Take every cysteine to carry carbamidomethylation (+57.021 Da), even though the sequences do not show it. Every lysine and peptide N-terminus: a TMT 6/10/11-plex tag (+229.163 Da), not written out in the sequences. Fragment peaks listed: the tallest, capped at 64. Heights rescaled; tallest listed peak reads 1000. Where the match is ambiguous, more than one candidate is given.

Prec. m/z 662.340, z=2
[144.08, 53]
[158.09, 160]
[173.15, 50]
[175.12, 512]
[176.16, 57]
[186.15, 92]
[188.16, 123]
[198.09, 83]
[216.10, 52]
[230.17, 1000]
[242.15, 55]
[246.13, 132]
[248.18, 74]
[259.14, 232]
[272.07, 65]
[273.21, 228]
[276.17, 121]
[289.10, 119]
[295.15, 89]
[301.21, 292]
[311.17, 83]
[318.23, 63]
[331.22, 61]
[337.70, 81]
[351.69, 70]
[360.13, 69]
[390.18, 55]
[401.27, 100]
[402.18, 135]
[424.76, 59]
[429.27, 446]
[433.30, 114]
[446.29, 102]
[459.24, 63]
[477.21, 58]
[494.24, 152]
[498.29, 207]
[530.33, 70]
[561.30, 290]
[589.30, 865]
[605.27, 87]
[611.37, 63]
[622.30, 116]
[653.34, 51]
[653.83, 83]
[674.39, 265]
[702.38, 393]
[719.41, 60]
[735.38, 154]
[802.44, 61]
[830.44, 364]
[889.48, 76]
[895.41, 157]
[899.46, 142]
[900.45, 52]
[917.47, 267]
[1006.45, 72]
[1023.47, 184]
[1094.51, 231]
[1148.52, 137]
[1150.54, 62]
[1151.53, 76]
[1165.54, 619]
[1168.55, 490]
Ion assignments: {"175.12": "y1 +R", "276.17": "y2 +T", "494.24": "y4 +SM", "622.30": "y5 +Q", "735.38": "y6 +I", "895.41": "y7 +C", "1023.47": "y8 +Q", "301.21": "b1 +A", "429.27": "b2 +Q", "589.30": "b3 +C", "702.38": "b4 +I", "830.44": "b5 +Q", "917.47": "b6 +S", "158.09": "y1-NH3", "259.14": "y2-NH3", "390.18": "y3-NH3", "477.21": "y4-NH3", "605.27": "y5-NH3", "1006.45": "y8-NH3", "899.46": "b6-H2O", "900.45": "b6-NH3", "273.21": "a1", "401.27": "a2", "561.30": "a3", "674.39": "a4", "802.44": "a5", "889.48": "a6", "653.34": "precursor-H2O++", "653.83": "precursor-NH3++", "198.09": "internal-QS-H2O", "216.10": "internal-QS", "242.15": "internal-IQ", "289.10": "internal-QC", "402.18": "internal-QCI", "230.17": "intact tag"}
Sequence: AQCIQSMTR
How sure: very strong
Competing matches: none
Molecular formula: C50[13C]4H95N16[15N]O17S2
Monoisotopic mass: 1322.6638 Da
Residues whose order the peaks leave open: none

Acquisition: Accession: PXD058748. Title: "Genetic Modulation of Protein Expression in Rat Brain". Sample from Rattus norvegicus. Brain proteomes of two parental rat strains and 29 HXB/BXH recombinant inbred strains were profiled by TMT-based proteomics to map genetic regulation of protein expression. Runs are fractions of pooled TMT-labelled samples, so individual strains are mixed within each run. Experimental condition: material: whole brain. Proteolytic enzyme: trypsin. Instrument used: Orbitrap Fusion. Fragmentation used: HCD.